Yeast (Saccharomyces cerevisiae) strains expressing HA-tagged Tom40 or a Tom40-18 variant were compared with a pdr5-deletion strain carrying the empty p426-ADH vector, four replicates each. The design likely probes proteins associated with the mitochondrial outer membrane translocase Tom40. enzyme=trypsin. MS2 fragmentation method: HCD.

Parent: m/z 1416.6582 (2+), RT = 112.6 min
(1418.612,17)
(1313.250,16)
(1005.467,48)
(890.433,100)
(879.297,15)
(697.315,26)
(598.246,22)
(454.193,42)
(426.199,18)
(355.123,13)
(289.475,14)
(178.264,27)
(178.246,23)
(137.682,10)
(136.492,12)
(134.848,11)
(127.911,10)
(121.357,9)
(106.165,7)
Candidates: {"[Gln->pyro-Glu]-QENVSGVYLSQFESYIDPEINDFR": "90%"}
Calculated mass: 2831.2926 Da | Precursor mass error: +3.3 ppm | Backbone bonds with an ion: 6 of 23 | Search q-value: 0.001 | Precursor neutral mass: 2831.302 Da
Interpreted peaks:
* 890.43 = y7
* 1005.47 = y8
* 454.19 = b4
* 697.32 = b7
* 598.25 = b6
* 426.20 = a4
* 355.12 = b3